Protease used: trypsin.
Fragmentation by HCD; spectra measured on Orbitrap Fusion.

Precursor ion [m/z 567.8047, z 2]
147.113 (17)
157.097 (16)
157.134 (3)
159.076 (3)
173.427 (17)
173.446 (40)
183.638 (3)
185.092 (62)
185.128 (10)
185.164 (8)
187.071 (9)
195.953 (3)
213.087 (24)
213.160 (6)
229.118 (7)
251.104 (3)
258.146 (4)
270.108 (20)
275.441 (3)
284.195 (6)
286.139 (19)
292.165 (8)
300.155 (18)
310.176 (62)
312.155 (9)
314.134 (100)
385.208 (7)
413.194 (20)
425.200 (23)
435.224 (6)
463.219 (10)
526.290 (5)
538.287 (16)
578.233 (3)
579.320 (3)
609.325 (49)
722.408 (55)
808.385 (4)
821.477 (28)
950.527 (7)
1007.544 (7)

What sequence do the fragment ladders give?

Neutral mass 1133.595 Da (precursor m/z 567.8047, 2+).

y ions in order from the C-terminus, measured from water plus a proton (19.018):
y1 147.113: +128.095 = K
y2 310.176: +163.063 = Y
y3 425.200: +115.024 = D
y4 538.287: +113.087 = L/I
y5 609.325: +71.038 = A
y6 722.408: +113.083 = L/I
y7 821.477: +99.069 = V
y8 950.527: +129.050 = E
y9 1007.544: +57.017 = G
Delta (MH+ - last y): 127.06 = T with the terminal +26.02

b series read N-terminus first; origin at a proton (1.007):
b2 185.092: +184.085 = tentatively P + S, order unknown
b3 314.134: +129.042 = E
b5 526.290: +212.156 = tentatively L/I + V, order unknown

The match is the peptide [Delta:H(2)C(2)]-TGEVIALDYK. Its calculated mass is 1133.597 Da. These steps cannot tell L from I.

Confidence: 85%
Peaks accounted for:
| m/z | ion |
|---|---|
| 147.113 | y1 |
| 157.097 | a2 |
| 157.134 | int IA-CO |
| 159.076 | int GE-CO |
| 185.092 | b2 |
| 185.128 | int IA |
| 185.164 | int VI-CO |
| 187.071 | int GE |
| 213.160 | int VI |
| 229.118 | int EV |
| 284.195 | int VIA |
| 286.139 | a3 |
| 292.165 | y2-H2O |
| 300.155 | int ALD |
| 310.176 | y2 |
| 314.134 | b3 |
| 425.200 | y3 |
| 463.219 | int ALDY |
| 526.290 | b5 |
| 538.287 | y4 |
| 579.320 | b6-H2O |
| 609.325 | y5 |
| 722.408 | y6 |
| 821.477 | y7 |
| 950.527 | y8 |
| 1007.544 | y9 |